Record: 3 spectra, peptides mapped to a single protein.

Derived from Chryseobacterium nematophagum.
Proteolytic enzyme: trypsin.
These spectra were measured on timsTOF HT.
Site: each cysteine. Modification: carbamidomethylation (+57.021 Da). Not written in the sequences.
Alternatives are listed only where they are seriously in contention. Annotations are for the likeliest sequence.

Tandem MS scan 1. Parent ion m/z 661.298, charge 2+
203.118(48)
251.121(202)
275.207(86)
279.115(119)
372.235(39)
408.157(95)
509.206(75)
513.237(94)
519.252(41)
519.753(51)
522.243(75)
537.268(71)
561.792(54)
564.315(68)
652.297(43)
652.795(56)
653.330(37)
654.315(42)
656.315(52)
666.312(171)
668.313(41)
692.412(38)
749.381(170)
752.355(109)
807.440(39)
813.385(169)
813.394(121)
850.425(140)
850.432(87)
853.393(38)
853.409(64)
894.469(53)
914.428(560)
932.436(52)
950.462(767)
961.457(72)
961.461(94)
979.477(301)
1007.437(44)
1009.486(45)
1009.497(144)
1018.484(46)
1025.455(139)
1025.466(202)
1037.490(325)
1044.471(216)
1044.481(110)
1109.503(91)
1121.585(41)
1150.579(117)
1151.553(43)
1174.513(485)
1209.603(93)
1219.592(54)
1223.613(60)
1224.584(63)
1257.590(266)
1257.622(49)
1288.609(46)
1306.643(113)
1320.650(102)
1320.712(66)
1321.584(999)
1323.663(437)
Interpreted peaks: 251.121 is a2; 275.207 is y2; 279.115 is b2; 408.157 is b3; 509.206 is b4; 513.237 is y8-H2O++; 519.252 is y4-H2O; 522.243 is y8++; 537.268 is y4; 666.312 is y5; 749.381 is y6-CH4SO; 813.385 is y6; 850.432 is y7-CH4SO; 914.428 is y7; 979.477 is y8-CH4SO; 1025.466 is y8-H2O; 1174.513 is y9; 1321.584 is precursor
Ranked matches:
* FMETFEM[+15.9949]DKK - 0.99

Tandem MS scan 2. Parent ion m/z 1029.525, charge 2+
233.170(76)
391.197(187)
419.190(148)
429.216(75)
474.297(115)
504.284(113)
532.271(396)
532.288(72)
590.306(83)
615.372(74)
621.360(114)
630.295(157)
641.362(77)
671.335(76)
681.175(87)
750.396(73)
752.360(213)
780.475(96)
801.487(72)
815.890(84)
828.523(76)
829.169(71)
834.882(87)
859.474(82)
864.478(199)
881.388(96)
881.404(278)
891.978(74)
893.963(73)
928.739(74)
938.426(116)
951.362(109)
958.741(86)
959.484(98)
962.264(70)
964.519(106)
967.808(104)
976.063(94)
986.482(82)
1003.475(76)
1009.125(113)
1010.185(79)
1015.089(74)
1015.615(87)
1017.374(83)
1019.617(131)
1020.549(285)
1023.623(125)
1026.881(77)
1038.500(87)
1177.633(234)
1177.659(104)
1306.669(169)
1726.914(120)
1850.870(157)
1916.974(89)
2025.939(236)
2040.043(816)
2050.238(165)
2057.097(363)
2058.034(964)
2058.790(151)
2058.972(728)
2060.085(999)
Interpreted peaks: 391.197 is a4; 419.190 is b4; 474.297 is y4; 504.284 is a5; 532.271 is b5; 621.360 is y5; 750.396 is y6; 752.360 is b7; 881.404 is b8; 893.963 is y16++; 938.426 is b9; 964.519 is y8; 1177.659 is y11; 1306.669 is y12; 2058.034 is precursor
Ranked matches:
* AAEFIGYEGVGTIEFLVDK - 0.99

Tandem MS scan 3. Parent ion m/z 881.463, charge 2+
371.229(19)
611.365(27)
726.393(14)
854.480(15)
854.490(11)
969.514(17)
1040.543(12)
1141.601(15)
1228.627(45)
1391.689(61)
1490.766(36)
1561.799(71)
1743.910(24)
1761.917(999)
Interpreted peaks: 371.229 is b4; 611.365 is y5; 726.393 is y6; 854.480 is y7; 969.514 is y8; 1040.543 is y9; 1141.601 is y10; 1228.627 is y11; 1391.689 is y12; 1490.766 is y13; 1561.799 is y14; 1761.917 is precursor
Ranked matches:
* TVAVYSTADKDSLHVR - 0.99

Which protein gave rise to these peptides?
Biotin carboxylase (accC, A0A3M7L812).

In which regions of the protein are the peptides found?
TVAVYSTADKDSLHVR (28-43), AAEFIGYEGVGTIEFLVDK (262-280), FMETFEMDKK (438-447).

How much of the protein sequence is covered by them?
covered=45; length=451 residues; coverage=10%